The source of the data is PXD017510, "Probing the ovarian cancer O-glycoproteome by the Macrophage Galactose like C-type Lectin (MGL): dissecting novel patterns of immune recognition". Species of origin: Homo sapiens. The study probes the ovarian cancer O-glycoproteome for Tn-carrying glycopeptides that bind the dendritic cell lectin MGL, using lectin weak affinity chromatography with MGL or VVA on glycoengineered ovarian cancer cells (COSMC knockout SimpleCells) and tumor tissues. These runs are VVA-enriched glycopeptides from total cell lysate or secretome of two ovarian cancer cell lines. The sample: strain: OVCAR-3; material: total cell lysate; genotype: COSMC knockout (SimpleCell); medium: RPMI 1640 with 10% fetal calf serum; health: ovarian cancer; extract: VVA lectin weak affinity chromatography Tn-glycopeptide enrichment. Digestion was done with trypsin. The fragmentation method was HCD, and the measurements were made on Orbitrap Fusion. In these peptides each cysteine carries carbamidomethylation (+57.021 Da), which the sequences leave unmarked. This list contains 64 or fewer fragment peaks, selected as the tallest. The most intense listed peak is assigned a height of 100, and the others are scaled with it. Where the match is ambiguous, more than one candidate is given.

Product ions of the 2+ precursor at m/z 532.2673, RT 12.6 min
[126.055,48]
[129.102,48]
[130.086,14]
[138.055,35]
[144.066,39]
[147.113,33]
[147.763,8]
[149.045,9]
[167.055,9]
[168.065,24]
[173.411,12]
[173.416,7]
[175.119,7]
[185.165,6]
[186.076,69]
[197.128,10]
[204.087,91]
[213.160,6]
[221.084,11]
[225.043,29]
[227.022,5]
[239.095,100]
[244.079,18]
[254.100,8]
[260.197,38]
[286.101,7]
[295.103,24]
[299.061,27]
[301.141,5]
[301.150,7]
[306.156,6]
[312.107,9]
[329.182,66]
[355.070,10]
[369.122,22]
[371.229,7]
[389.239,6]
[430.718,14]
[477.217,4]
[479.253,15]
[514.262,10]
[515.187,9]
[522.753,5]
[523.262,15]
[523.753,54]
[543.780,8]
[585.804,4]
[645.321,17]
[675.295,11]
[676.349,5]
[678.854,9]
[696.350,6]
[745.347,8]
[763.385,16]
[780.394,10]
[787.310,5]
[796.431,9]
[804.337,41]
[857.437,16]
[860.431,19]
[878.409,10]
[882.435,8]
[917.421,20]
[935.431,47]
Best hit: KGDSSAEELK
ID confidence: 0.99
PTMs: none
Theoretical neutral mass: 1062.5193 Da
Intensity explained: 30%
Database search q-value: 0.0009
Source protein: Large ribosomal subunit protein eL13 (RPL13, P26373)
Protein positions: 136-145
Taxon: Homo sapiens
Residues whose order the peaks leave open: S5-E7
Fragment annotation: {"y1-18": 129.10, "y1-17": 130.09, "y1": 147.11, "y2": 260.20, "b3": 301.15, "y3-18": 371.23, "y3": 389.24, "precursor-18^2": 523.26, "precursor-17^2": 523.75, "b7": 675.30, "y6": 676.35, "y7": 763.39, "b8-17": 787.31, "b8": 804.34, "y8": 878.41, "b9": 917.42, "y9": 935.43}